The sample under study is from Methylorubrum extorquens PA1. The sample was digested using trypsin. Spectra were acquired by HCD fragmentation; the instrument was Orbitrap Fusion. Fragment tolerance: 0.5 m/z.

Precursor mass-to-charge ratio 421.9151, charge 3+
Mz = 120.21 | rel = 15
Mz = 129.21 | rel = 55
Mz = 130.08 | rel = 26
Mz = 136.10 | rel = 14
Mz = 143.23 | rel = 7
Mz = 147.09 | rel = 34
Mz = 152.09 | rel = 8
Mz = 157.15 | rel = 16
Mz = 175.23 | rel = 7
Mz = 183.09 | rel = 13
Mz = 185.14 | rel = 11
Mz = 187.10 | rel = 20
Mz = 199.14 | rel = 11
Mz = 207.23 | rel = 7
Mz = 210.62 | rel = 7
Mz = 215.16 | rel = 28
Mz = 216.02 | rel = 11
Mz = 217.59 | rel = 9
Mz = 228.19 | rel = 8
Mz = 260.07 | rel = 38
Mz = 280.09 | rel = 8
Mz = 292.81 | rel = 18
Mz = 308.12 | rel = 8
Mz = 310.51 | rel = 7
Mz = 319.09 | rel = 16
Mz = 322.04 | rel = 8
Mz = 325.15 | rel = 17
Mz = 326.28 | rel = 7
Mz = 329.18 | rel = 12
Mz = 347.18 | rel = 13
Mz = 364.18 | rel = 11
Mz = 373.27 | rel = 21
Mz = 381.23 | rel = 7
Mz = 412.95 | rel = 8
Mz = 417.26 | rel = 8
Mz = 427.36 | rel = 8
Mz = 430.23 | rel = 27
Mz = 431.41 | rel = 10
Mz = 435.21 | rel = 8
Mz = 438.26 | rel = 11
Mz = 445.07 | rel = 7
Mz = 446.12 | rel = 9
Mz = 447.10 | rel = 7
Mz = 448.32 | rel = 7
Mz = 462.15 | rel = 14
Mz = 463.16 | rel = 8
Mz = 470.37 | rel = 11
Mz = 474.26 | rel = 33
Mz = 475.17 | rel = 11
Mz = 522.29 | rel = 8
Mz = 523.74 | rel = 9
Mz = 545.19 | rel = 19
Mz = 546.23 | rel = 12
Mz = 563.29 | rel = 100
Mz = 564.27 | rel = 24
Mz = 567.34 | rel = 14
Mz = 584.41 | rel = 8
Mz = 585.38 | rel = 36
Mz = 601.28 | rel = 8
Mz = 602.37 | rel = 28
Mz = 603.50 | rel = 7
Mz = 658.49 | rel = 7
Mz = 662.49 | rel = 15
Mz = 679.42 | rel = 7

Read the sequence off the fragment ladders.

The precursor, m/z 421.9151 with charge state 3+, has neutral mass 1262.723 Da.

y ions in order from the C-terminus, measured from water plus a proton (19.018):
y1 147.09: +128.07 = K/Q
y2 260.07: +112.98 = L/I
y3 373.27: +113.20 = L/I
y4 474.26: +100.99 = T
y5 602.37: +128.11 = K/Q
What remains between the final y ion and the whole peptide (MH+)? 661.36 = a gap, left open

b ladder as read from the N-terminus, with a proton (1.007) as the base:
b 347.18: +346.17 = perhaps C(+57.02) + W (order unknown)
b 448.32: +101.14 = T
b 563.29: +114.97 = D

The complement of y 602.37 lies 99.08 from b 563.29: V

Result: [346.17]TDV(K/Q)TLL(K/Q), incomplete where a mass is shown. I and L are not distinguished.

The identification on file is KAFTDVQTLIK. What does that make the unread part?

The gap of 346.17 is KAF, calculated 346.200.
Total: 1262.723 Da calculated, 1262.723 Da from the precursor.

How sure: 0.99
Interpreted peaks: F immonium (120.21), y1+ (147.09), b2-NH3+ (183.09), y3++ (187.10), y2+ (260.07), b3-H2O+ (329.18), b3+ (347.18), y3+ (373.27), b4-H2O+ (430.23), b4-H2O+ iso1 (431.41), b8++ (446.12), b4+ (448.32), y4+ (474.26), y4+ iso1 (475.17), b5+ (563.29), b5+ iso1 (564.27), y5-H2O+ (584.41), y5-NH3+ (585.38), y5+ (602.37), y5+ iso1 (603.50)